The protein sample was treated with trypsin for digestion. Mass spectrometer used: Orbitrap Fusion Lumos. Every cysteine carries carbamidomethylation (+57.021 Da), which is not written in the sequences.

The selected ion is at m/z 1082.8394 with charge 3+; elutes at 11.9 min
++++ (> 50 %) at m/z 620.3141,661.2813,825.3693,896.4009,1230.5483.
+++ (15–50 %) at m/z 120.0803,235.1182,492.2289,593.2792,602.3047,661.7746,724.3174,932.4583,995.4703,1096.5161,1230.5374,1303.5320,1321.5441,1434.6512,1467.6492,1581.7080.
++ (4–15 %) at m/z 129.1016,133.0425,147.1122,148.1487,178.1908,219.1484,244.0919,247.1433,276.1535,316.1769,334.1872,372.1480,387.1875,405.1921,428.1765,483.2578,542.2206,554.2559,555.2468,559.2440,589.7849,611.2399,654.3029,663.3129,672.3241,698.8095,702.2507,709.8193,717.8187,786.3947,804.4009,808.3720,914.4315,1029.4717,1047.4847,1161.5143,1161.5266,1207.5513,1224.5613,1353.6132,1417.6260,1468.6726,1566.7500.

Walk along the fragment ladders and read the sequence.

In neutral form, the 3+ precursor at m/z 1082.8394 has a mass of 3245.496 Da.

y series, reading in from the C-terminus, initial value water plus a proton (19.018):
y1 147.1122: +128.0944 = K
y2 276.1535: +129.0413 = E
y3 405.1921: +129.0386 = E
y4 492.2289: +87.0368 = S
y5 593.2792: +101.0503 = T
y6 724.3174: +131.0382 = M
y7 825.3693: +101.0519 = T
y8 896.4009: +71.0316 = A
y9 995.4703: +99.0694 = V
y10 1096.5161: +101.0458 = T
y11 1224.5613: +128.0452 = Q
y12 1353.6132: +129.0519 = E
y13 1467.6492: +114.0360 = N
MH+ - last y ion: 1778.85 = a gap, not read here

We read the b series from the N-terminus, starting from a proton (1.007):
b2 235.1182: +234.1109 = tentatively A + Y, or F + S, or H + P, order unknown
b3 334.1872: +99.0690 = V
b? 620.3141: +286.1269 = a gap, not read here
b? 804.4009: +184.0868 = tentatively P + S, order unknown
b? 932.4583: +128.0574 = Q
b? 1047.4847: +115.0264 = D
b? 1161.5266: +114.0419 = N
b? 1321.5441: +160.0175 = C(+57.02)
b? 1581.7080: +260.1639 = tentatively F + L/I, order unknown

Given the precursor mass, the b ion at 1581.7080 and the y ion at 1467.6492 break bonds that are 198.15 apart: maybe V + V

These steps get as far as {234.1109}V{286.1269}{184.0868}QDNC{260.1639}{198.15}NEQTVATMTSEEK, leaving the gaps open.

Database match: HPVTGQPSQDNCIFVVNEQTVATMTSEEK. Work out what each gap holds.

HP accounts for the 234.1109 gap (calc. 234.112).
TGQ accounts for the 286.1269 gap (calc. 286.128).
PS accounts for the 184.0868 gap (calc. 184.085).
IF accounts for the 260.1639 gap (calc. 260.152).
VV accounts for the 198.15 gap (calc. 198.137).
The whole peptide comes to 3245.497 Da, against 3245.496 measured.

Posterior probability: 99%
Ion assignments:
147.1122 → y1
276.1535 → y2
405.1921 → y3
492.2289 → y4
593.2792 → y5
724.3174 → y6
825.3693 → y7
896.4009 → y8
995.4703 → y9
1096.5161 → y10
1224.5613 → y11
1353.6132 → y12
1467.6492 → y13
235.1182 → b2
334.1872 → b3
620.3141 → b6
804.4009 → b8
932.4583 → b9
1047.4847 → b10
1161.5266 → b11
1321.5441 → b12
661.2813 → b12^2
1434.6512 → b13
717.8187 → b13^2
1581.7080 → b14
129.1016 → y1-H2O
387.1875 → y3-H2O
1207.5513 → y11-NH3
316.1769 → b3-H2O
602.3047 → b6-H2O
786.3947 → b8-H2O
1029.4717 → b10-H2O
1303.5320 → b12-H2O
1417.6260 → b13-NH3
219.1484 → int FV-CO
244.0919 → int QD
247.1433 → int FV
372.1480 → int NEQ
428.1765 → int PSQD
483.2578 → int PVTGQ
542.2206 → int PSQDN
702.2507 → int PSQDNC
120.0803 → imm. F
133.0425 → imm. C(cam)